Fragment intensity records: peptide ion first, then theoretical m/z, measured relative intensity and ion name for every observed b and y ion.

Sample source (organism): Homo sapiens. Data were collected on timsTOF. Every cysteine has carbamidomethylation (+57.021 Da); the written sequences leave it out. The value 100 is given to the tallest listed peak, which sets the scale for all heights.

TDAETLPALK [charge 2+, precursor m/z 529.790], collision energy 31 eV
BEGIN PEAKS
<260.1969, 55> (y2)
<288.1190, 58> (b3)
<331.2340, 55> (y3)
<417.1616, 66> (b4)
<428.2867, 84> (y4)
<541.3708, 87> (y5)
<631.2933, 30> (b6)
<642.4185, 62> (y6)
<728.3461, 100> (b7)
<771.4611, 82> (y7)
<799.3832, 65> (b8)
<842.4982, 94> (y8)
<957.5251, 19> (y9)
END PEAKS

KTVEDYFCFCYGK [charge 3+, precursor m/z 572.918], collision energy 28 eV
BEGIN PEAKS
<367.1976, 32> (y3)
<458.2609, 56> (b4)
<491.2015, 50> (y7++)
<527.2283, 39> (y4)
<573.2878, 50> (b5)
<674.2966, 71> (y5)
<736.3512, 100> (b6)
<834.3273, 51> (y6)
<883.4196, 23> (b7)
<981.3958, 37> (y7)
<1043.4503, 13> (b8)
END PEAKS

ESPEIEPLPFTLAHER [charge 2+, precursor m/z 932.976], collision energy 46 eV
BEGIN PEAKS
<314.1347, 19> (b3)
<441.2205, 24> (y3)
<443.1772, 80> (b4)
<512.2576, 39> (y4)
<556.2613, 53> (b5)
<685.3039, 47> (b6)
<726.3893, 36> (y6)
<873.4577, 16> (y7)
<895.4407, 27> (b8)
<970.5105, 79> (y8)
<1083.5946, 19> (y9)
<1139.5619, 46> (b10)
<1180.6473, 100> (y10)
<1309.6899, 39> (y11)
END PEAKS

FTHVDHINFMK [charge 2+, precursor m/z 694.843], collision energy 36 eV
BEGIN PEAKS
<425.2217, 100> (y3)
<485.2507, 11> (b4)
<539.2646, 88> (y4)
<652.3487, 77> (y5)
<737.3365, 82> (b6)
<789.4076, 32> (y6)
<904.4346, 19> (y7)
<1003.5030, 91> (y8)
<1111.5320, 67> (b9)
<1140.5619, 76> (y9)
END PEAKS

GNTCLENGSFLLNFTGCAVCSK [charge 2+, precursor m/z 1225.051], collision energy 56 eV
BEGIN PEAKS
<493.2439, 100> (y4)
<546.2341, 86> (b5)
<564.2810, 27> (y5)
<675.2767, 72> (b6)
<724.3116, 46> (y6)
<781.3331, 63> (y7)
<882.3808, 22> (y8)
<1029.4492, 52> (y9)
<1143.4922, 29> (y10)
<1256.5762, 39> (y11)
END PEAKS

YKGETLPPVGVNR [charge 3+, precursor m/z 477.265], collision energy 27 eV
BEGIN PEAKS
<292.1656, 77> (b2)
<321.1901, 45> (y6++)
<369.7165, 77> (y7++)
<388.2303, 46> (y3)
<445.2518, 18> (y4)
<478.2296, 20> (b4)
<541.3036, 22> (y10++)
<544.3202, 59> (y5)
<579.2773, 44> (b5)
<641.3729, 100> (y6)
<692.3614, 83> (b6)
<738.4257, 11> (y7)
<789.4141, 31> (b7)
END PEAKS

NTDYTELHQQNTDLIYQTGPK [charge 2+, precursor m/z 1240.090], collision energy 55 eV
BEGIN PEAKS
<494.1881, 90> (b4)
<530.2933, 60> (y5)
<693.3566, 10> (y6)
<724.2784, 100> (b6)
<974.4214, 41> (b8)
END PEAKS

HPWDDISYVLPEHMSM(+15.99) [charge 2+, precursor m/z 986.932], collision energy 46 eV
BEGIN PEAKS
<384.1258, 86> (y3)
<521.1847, 67> (y4)
<651.2521, 100> (b5)
<747.2800, 96> (y6)
<764.3362, 88> (b6)
<860.3641, 69> (y7)
<959.4325, 64> (y8)
<1014.4316, 51> (b8)
<1209.5278, 35> (y10)
<1226.5841, 67> (b10)
<1322.6119, 16> (y11)
END PEAKS

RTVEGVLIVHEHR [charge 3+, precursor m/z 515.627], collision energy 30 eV
BEGIN PEAKS
<289.6433, 42> (y4++)
<312.1779, 23> (y2)
<339.1775, 59> (y5++)
<357.2245, 30> (b3)
<395.7196, 39> (y6++)
<441.2205, 50> (y3)
<452.2616, 16> (y7++)
<486.2671, 34> (b4)
<543.2885, 45> (b5)
<552.8298, 29> (b10++)
<578.2794, 100> (y4)
<617.3511, 30> (b11++)
<642.3569, 42> (b6)
<644.3621, 15> (y11++)
<677.3478, 61> (y5)
<755.4410, 43> (b7)
<790.4318, 40> (y6)
<868.5251, 59> (b8)
<903.5159, 14> (y7)
<967.5935, 4> (b9)
<1233.6949, 20> (b11)
END PEAKS

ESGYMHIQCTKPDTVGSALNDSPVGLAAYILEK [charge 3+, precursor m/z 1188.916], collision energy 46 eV
BEGIN PEAKS
<502.3235, 92> (y4)
<705.2661, 100> (b6)
<807.4611, 65> (y7)
<946.4088, 57> (b8)
<977.5666, 73> (y9)
<1173.6877, 97> (y11)
END PEAKS